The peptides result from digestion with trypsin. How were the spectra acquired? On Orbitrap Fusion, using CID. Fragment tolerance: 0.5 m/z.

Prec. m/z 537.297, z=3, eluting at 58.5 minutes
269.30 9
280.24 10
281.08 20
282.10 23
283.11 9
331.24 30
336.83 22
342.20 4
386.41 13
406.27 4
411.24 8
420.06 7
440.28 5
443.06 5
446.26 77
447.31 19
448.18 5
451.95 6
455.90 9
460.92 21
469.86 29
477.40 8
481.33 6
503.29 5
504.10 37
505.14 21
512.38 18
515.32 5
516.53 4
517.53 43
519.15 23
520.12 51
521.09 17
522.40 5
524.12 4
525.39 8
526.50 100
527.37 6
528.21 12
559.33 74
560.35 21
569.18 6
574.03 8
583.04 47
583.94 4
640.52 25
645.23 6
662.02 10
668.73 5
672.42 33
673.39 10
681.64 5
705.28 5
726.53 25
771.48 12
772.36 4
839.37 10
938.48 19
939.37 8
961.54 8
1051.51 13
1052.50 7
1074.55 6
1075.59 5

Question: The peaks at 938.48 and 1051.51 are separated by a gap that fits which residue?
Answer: The spacing comes out at 113.03. That corresponds to leucine or isoleucine (L/I), residue mass 113.08.

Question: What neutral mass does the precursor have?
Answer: Neutral mass = 3 × (m/z − 1.00728) = 1608.869 Da.

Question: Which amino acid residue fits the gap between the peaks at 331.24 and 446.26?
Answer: The gap amounts to 115.02; the matching residue is aspartate (D) at residue mass 115.03.

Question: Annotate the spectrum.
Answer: 280.24 = y5^2, 331.24 = y3, 336.83 = y6^2, 386.41 = y7^2, 411.24 = b8-18^2, 443.06 = y8^2, 446.26 = y4, 447.31 = y4 M+1, 460.92 = b9-18^2, 469.86 = b9^2, 517.53 = b10-18^2, 526.50 = b10^2, 559.33 = y5, 560.35 = y5 M+1, 583.04 = b11^2, 640.52 = b12^2, 662.02 = y12^2, 672.42 = y6, 673.39 = y6 M+1, 726.53 = y13^2, 771.48 = y7, 772.36 = y7 M+1, 839.37 = b8, 938.48 = b9, 939.37 = b9 M+1, 1051.51 = b10, 1052.50 = b10 M+1

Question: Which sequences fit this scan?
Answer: GTESDHVLVLIDGVR
Conf.: very strong, 99%

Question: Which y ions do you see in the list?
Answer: y3, y4, y5, y6, y7, y8, y12 and y13.

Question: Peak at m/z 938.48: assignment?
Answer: At m/z 938.48 the ion is b9, which denotes the first 9 residues (GTESDHVLV), charge 1+.